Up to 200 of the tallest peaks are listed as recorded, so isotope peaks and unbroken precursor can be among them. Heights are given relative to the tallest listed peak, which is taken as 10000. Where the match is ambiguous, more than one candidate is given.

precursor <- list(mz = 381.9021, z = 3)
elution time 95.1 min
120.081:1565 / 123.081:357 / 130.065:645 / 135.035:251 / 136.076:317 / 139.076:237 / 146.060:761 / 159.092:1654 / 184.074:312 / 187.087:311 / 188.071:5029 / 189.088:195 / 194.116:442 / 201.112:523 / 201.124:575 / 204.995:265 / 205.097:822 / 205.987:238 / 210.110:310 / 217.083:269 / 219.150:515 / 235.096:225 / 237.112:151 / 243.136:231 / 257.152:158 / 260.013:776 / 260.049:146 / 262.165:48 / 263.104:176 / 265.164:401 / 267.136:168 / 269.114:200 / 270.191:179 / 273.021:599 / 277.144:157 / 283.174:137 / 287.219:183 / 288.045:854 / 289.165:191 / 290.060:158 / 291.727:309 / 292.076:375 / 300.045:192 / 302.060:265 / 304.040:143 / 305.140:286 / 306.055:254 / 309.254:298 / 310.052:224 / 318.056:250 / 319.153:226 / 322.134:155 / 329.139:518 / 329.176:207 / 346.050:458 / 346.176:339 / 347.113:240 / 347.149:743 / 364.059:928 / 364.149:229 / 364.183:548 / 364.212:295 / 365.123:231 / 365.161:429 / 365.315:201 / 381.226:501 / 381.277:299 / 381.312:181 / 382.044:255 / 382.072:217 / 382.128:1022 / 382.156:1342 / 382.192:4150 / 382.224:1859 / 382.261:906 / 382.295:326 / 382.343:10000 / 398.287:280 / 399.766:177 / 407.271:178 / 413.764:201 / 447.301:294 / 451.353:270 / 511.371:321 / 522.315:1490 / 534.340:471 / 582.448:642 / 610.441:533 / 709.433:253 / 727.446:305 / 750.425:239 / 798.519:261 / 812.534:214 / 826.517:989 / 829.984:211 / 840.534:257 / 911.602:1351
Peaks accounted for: 205.097 [y1]; 270.191 [b2]; 398.287 [b3]; 511.371 [b4]; 610.441 [b5]; 826.517 [b7]; 413.764 [b7²⁺]; 187.087 [y1-H2O]; 582.448 [a5]; 798.519 [a7]; 159.092 [imm. W]
Rank 1: RLKLVSELW 0.90
Mods: none
Formula: C54H90N14O13
Calculated monoisotopic mass: 1142.6812 Da
Error: +2.9 ppm
Explained intensity: 10%
Bonds covered: 6 of 8
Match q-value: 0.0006
Protein match: Histidine--tRNA ligase, cytoplasmic (HARS1, P12081)
Location: 424-432
Residues the ladder does not order: R1-L2, S6-E7

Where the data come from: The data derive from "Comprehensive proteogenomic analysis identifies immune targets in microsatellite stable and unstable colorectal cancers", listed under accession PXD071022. The analysed material came from Homo sapiens. Conditions of this sample: material: primary tumor tissue (colon); clinical group: gastrointestinal stromal tumor; extract: HLA class I peptides (W6/32 immunoprecipitation). Was there a digestion step? No, the peptides were measured without protease treatment. Run on Orbitrap Ascend.